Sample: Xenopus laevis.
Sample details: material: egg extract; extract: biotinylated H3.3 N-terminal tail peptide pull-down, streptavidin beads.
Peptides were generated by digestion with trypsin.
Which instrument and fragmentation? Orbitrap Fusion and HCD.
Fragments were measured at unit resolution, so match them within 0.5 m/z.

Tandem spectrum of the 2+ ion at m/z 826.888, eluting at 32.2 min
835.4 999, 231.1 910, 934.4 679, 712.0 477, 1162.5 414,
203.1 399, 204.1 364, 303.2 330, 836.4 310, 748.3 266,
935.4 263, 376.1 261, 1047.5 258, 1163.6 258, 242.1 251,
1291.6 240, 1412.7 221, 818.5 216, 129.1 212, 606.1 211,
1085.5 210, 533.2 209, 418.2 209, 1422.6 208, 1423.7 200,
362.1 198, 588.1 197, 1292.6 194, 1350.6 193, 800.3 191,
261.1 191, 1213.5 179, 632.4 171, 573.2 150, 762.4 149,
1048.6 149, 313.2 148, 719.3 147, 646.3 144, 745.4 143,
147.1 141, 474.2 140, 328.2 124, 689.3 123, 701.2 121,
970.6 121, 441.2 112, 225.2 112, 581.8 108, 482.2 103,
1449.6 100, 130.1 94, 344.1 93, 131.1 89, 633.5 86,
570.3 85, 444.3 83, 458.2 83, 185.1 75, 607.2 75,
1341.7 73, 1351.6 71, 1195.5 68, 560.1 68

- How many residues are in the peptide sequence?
  It contains 15 residues.

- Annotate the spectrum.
  147.1 (y1 +K); 303.2 (y3 +VG); 418.2 (y4 +D); 533.2 (y5 +D); 748.3 (y7 +SK); 835.4 (y8 +S); 934.4 (y9 +V); 1047.5 (y10 +L); 1162.5 (y11 +D); 581.8 (y11^2+); 1291.6 (y12 +E); 646.3 (y12^2+); 1422.6 (y13 +M); 712.0 (y13^2+); 231.1 (b2 +TE); 362.1 (b3 +M); 606.1 (b5 +ED); 719.3 (b6 +L); 1350.6 (b12); 1449.6 (b13 +V); 129.1 (y1-H2O); 344.1 (b3-H2O); 588.1 (b5-H2O); 701.2 (b6-H2O); 800.3 (b7-H2O); 203.1 (a2); 607.2 (b5 isotope); 836.4 (y8 isotope); 935.4 (y9 isotope); 1048.6 (y10 isotope); 1163.6 (y11 isotope); 1292.6 (y12 isotope); 1351.6 (b12 isotope); 1423.7 (y13 isotope)

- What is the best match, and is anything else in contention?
  TEMEDLVSSKDDVGK
Confidence: very high, 99%
Other possibilities: none

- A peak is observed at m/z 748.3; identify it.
  The peak at m/z 748.3 is assigned to y7, which represents the last 7 residues (SKDDVGK), charge 1+.